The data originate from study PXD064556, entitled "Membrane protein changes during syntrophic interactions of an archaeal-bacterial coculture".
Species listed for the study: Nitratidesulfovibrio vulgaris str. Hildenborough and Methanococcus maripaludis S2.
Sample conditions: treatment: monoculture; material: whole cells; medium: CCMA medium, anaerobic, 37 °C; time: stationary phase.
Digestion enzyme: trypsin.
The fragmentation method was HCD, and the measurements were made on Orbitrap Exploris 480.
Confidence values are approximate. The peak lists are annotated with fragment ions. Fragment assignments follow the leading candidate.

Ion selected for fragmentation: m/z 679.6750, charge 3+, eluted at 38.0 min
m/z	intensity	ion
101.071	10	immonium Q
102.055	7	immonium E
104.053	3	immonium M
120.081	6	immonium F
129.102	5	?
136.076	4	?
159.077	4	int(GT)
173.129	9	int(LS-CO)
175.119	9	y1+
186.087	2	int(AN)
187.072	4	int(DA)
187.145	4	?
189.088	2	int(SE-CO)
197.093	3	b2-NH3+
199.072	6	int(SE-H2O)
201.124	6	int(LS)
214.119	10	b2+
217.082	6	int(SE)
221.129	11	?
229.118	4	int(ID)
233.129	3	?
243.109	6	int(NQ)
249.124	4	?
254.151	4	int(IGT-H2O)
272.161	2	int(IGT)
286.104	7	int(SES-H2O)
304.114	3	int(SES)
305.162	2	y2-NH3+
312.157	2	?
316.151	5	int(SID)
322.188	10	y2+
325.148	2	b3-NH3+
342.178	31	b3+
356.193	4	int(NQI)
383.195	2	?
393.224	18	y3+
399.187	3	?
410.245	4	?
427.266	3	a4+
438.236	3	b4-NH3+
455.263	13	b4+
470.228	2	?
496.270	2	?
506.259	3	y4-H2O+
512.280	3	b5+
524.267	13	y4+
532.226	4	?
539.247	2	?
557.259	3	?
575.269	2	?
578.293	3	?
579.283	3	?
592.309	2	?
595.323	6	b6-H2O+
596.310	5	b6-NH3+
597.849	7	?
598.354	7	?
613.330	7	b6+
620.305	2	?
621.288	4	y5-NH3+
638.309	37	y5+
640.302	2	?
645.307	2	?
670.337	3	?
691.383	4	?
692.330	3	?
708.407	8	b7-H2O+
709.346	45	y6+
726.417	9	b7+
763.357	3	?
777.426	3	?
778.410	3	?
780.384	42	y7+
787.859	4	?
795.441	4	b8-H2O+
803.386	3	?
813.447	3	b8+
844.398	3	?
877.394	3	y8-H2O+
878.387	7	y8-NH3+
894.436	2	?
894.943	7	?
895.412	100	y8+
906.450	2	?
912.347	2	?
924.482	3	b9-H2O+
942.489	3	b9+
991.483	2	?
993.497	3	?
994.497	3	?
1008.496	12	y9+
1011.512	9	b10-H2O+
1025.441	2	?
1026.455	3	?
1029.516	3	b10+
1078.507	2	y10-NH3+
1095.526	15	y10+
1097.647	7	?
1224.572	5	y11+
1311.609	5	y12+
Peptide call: VNQIGTLSESIDAANMAFR
Posterior probability: 0.99
Modifications: none
Molecular formula: C86H141N25O30S
Error: +1.7 ppm
Bond coverage: 17 of 18
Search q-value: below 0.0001
Source protein: Enolase (eno, Q6M075)
Protein positions: 339-357
Taxon: Methanococcus maripaludis
Observed mass: 2036.003 Da